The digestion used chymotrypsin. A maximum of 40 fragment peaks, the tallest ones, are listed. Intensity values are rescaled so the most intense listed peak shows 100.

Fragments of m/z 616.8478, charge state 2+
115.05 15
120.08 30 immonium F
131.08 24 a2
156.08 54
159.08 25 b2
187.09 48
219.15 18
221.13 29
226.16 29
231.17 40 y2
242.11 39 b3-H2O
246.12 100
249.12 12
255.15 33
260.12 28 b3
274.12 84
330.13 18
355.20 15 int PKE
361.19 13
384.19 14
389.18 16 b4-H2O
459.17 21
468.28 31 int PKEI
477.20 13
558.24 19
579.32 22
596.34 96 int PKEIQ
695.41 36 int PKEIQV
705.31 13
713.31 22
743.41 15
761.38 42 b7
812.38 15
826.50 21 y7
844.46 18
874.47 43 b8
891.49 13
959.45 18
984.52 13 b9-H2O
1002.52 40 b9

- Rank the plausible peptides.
  SATFPKEIQVL 99%

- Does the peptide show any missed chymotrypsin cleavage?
  No missed sites.